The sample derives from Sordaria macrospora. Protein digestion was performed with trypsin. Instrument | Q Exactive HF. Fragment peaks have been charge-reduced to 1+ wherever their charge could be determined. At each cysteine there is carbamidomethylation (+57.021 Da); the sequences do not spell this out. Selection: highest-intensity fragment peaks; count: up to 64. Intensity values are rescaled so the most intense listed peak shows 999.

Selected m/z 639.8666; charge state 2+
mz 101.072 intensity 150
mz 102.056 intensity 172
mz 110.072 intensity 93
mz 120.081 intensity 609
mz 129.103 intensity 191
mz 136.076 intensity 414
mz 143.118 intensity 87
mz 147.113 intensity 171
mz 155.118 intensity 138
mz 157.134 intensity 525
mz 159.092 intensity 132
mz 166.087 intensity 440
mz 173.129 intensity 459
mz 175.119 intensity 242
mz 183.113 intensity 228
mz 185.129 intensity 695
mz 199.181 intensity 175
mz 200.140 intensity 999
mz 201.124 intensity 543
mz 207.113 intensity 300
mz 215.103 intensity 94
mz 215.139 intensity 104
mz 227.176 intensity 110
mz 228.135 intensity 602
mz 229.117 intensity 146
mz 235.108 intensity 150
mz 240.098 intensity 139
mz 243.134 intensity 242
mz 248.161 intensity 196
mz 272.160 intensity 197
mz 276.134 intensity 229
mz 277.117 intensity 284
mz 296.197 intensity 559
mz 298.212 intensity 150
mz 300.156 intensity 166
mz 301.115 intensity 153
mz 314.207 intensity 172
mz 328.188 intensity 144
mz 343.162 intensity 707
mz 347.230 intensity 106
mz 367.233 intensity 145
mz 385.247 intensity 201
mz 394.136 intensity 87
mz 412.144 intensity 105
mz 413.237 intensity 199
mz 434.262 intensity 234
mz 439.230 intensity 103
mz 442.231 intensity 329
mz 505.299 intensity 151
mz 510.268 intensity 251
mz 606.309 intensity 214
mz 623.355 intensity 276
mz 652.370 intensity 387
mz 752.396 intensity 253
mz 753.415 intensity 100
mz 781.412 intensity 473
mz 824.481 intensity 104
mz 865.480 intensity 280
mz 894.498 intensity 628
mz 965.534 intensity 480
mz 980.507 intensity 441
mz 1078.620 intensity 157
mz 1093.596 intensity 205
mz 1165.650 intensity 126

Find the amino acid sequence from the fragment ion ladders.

The precursor m/z of 639.8666 at charge 2+ translates to a neutral mass of 1277.719 Da.

Start at 19.018 (water plus a proton) and follow the y series from the C-terminus:
y1 147.113: +128.095 = K
y2 248.161: +101.048 = T
y3 347.230: +99.069 = V
y4 434.262: +87.032 = S
y5 505.299: +71.037 = A
y6 652.370: +147.071 = F
y7 781.412: +129.042 = E
y8 894.498: +113.086 = L/I
y9 965.534: +71.036 = A
y10 1078.620: +113.086 = L/I
y11 1165.650: +87.030 = S
Delta (MH+ - last y): 113.08 = L/I

b series, N-terminal end first, starting from the mass of a proton (1.007):
b2 201.124: +200.117 = possibly L/I + S, or T + V
b3 314.207: +113.083 = L/I
b4 385.247: +71.040 = A

The matching peptide is LSLALEFASVTK; 1277.723 Da is its calculated mass. The ladders do not distinguish L from I.

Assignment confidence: 99%
What each peak is: 102.056 imm(E) | 120.081 imm(F) | 129.103 y1-H2O | 147.113 y1 | 173.129 a2 | 183.113 b2-H2O | 201.124 b2 | 248.161 y2 | 272.160 int(SLA) | 296.197 b3-H2O | 298.212 int(LAL) | 314.207 b3 | 347.230 y3 | 367.233 b4-H2O | 385.247 b4 | 434.262 y4 | 505.299 y5 | 652.370 y6 | 781.412 y7 | 894.498 y8 | 965.534 y9 | 1078.620 y10 | 1165.650 y11